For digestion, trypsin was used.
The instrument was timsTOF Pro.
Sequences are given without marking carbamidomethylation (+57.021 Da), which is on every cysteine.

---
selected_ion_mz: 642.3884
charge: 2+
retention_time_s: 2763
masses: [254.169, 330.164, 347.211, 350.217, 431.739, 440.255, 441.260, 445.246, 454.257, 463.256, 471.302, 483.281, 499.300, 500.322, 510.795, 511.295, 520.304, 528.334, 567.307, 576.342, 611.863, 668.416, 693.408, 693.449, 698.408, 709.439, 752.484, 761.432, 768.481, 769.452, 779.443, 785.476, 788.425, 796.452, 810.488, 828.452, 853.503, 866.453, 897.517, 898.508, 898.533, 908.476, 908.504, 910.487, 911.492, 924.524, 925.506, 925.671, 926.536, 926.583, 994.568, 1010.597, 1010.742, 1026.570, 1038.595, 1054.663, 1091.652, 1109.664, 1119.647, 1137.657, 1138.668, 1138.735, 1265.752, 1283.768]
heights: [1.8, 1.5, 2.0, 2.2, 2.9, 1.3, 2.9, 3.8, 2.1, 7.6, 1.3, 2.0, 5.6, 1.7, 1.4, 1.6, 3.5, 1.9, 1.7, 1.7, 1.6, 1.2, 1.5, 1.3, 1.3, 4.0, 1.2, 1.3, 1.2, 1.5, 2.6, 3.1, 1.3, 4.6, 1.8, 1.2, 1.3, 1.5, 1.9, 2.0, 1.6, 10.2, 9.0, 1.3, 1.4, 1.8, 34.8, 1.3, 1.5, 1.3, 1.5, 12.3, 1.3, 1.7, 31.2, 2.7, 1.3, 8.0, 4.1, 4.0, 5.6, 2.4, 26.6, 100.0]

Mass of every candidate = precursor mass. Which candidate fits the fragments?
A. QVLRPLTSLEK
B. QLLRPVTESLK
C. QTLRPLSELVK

(C)
Count the b and y ions that match: 1 for A, 1 for B and 9 for C.

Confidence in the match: 99%
Assignments: int. LSE at 330.164 | b8-H2O 2+ at 454.257 | b8 2+ at 463.256 | a4 at 471.302 | b4 at 499.300 | b9-H2O 2+ at 510.795 | b9-NH3 2+ at 511.295 | b6 at 709.439 | b7-NH3 at 779.443 | y7 at 785.476 | b7 at 796.452 | a8 at 897.517 | b8-NH3 at 908.476 | b8 at 925.506 | a9 at 1010.597 | b9 at 1038.595 | y9 at 1054.663 | a10 at 1109.664 | b10-H2O at 1119.647 | b10 at 1137.657 | y10-NH3 at 1138.668 | precursor at 1283.768